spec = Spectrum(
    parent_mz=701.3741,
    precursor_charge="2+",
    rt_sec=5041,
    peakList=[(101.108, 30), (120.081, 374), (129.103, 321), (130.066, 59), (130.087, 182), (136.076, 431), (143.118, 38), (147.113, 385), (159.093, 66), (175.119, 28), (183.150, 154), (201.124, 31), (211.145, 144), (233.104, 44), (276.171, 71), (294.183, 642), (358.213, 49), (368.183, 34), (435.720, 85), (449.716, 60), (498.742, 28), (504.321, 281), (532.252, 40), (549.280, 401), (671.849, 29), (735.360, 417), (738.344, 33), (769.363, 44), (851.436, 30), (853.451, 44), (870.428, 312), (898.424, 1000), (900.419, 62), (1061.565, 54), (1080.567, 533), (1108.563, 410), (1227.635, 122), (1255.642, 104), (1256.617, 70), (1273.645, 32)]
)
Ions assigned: 101.11: a1, 120.08: F immonium, 129.10: y1-H2O, 130.09: y1-NH3, 147.11: y1, 183.15: int IP-CO, 211.15: int IP, 276.17: y2-H2O, 294.18: y2, 358.21: int PLF, 449.72: b8++, 504.32: y4, 870.43: a8, 898.42: b8, 1080.57: a10, 1108.56: b10, 1227.64: a11, 1255.64: b11, 1256.62: y11-NH3, 1273.65: y11
Top candidate: KSNDDQIPPLFK, probability 45%; else other, probability 55%
Precursor neutral mass: 1400.734 Da

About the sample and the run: The sample was sourced from Saccharomyces cerevisiae. The sample: material: mitochondria; genotype: fmp40 deletion; method: Orbitrap Exploris 480, DDA positive mode. Cleaved with trypsin. Fragmentation was carried out by HCD.